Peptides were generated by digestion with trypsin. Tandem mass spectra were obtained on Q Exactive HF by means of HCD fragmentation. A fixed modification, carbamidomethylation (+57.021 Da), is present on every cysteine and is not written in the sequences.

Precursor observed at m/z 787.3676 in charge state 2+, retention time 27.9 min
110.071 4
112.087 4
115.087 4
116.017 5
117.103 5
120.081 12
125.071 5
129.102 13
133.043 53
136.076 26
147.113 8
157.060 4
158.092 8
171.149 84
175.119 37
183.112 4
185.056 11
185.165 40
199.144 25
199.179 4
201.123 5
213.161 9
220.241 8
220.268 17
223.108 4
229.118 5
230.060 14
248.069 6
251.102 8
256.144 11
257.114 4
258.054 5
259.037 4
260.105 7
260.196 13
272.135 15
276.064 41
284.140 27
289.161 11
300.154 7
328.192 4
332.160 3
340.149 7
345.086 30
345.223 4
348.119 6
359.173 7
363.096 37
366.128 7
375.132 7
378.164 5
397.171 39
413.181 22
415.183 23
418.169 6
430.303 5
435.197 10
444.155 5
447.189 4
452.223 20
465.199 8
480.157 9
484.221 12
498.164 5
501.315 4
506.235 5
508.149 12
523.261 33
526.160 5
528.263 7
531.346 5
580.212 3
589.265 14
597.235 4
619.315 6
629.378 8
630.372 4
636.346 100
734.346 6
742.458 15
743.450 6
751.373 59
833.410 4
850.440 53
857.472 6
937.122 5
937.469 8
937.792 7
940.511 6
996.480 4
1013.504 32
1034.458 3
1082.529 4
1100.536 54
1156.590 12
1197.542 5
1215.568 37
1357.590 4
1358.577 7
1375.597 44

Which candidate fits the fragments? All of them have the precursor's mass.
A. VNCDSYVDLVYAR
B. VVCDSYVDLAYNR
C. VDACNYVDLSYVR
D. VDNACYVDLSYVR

Choice B, VVCDSYVDLAYNR. Ion types: b and y; matched: 1 for A, 13 for B, 1 for C and 1 for D.

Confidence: 99%
Peak annotations: 636.35: y5; 171.15: a2; 751.37: y6; 1100.54: y9; 850.44: y7; 133.04: immonium C(cam); 1375.60: y11; 276.06: int CD; 363.10: int CDS; 1215.57: y10; 175.12: y1; 523.26: y4; 1013.50: y8; 345.09: int CDS-H2O; 136.08: immonium Y; 199.14: b2; 452.22: y3; 272.14: y2-NH3; 289.16: y2; 435.20: y3-NH3; 251.10: int SY; 465.20: int DSYV; 158.09: y1-NH3; 1358.58: y11-NH3; 359.17: b3; 260.11: int VC; 300.15: int DLA; 375.13: int VCD; 366.13: int DSY; 734.35: y6-NH3; 248.07: int CD-CO; 348.12: int DSY-H2O; 619.32: y5-NH3; 1197.54: y10-H2O; 526.16: int CDSY; 506.24: y4-NH3; 229.12: int DL; 378.16: int YVD; 201.12: int DL-CO; 223.11: int SY-CO; 112.09: immonium R-NH3; 1082.53: y9-H2O; 1357.59: y11-H2O; 996.48: y8-NH3; 833.41: y7-NH3